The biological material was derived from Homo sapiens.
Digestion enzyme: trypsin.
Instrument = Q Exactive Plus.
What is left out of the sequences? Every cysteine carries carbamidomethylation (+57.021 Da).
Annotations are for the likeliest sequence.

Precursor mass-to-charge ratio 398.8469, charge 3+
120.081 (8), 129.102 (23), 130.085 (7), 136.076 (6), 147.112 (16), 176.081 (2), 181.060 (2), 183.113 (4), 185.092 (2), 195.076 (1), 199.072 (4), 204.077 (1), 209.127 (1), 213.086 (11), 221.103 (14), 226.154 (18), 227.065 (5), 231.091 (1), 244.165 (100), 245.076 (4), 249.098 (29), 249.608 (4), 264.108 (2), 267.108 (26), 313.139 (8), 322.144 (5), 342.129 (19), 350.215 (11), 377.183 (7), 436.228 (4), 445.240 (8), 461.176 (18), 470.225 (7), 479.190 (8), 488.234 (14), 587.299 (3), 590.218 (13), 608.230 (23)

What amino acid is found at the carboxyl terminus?
K, lysine.

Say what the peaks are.
129.10	y1-H2O
130.09	y1-NH3
147.11	y1
185.09	internal-PD-CO
213.09	internal-PD
226.15	y2-H2O
227.07	internal-DE-H2O
231.09	b4-H2O^2
244.17	y2
245.08	internal-DE
249.10	b2-H2O
267.11	b2
342.13	internal-PDE
461.18	b4-H2O
470.23	y4-H2O
479.19	b4
488.23	y4
587.30	y5
590.22	b5-H2O
608.23	b5

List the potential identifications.
1. EHPDEVEDPK: high, 99%

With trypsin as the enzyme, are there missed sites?
Missed cleavages: none.

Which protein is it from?
Small acidic protein (SMAP, O00193), residues 155 to 164.

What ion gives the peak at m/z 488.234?
At m/z 488.234: y4, corresponding to the last 4 residues (EDPK), charge 1+.